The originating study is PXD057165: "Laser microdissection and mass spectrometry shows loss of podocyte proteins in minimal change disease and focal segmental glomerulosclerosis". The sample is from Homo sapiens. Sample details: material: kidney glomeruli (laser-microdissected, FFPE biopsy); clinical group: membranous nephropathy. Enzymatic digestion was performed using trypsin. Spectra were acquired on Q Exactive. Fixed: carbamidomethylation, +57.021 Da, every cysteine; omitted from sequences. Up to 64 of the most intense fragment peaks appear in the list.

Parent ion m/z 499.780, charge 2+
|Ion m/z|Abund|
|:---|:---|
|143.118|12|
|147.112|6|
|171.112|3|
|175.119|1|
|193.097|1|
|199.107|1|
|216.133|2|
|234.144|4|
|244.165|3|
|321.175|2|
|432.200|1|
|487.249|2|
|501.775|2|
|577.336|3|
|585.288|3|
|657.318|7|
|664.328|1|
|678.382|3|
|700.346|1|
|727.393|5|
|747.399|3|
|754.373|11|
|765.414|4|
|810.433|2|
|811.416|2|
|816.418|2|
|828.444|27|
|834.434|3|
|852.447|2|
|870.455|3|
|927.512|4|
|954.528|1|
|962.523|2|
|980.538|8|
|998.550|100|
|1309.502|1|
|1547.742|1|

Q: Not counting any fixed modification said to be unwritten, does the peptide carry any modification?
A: Yes, modified as follows: methylation on K4.

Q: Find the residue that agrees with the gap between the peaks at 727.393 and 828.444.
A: Delta = 101.051; match: threonine (T) (residue mass 101.048).

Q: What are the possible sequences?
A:
#1 AVTK(+14.02)YTSSK: 0.90

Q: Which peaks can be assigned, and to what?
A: 147.11 y1; 234.14 y2; 321.18 y3; 585.29 y5; 727.39 y6; 828.44 y7; 927.51 y8; 171.11 b2; 577.34 b5; 678.38 b6; 765.41 b7; 852.45 b8; 216.13 y2-H2O; 810.43 y7-H2O; 811.42 y7-NH3; 747.40 b7-H2O; 834.43 b8-H2O; 143.12 a2; 244.17 a3; 998.55 parent

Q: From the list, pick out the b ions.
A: b2, b5, b6, b7 and b8.

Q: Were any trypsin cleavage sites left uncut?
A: It has none.

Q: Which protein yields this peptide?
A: Histone H2B type 3-B (H2BC26, Q8N257), residues 118 to 126; number of other genes with the same peptide: 12.

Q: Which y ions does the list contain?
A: y1, y2, y3, y5, y6, y7 and y8.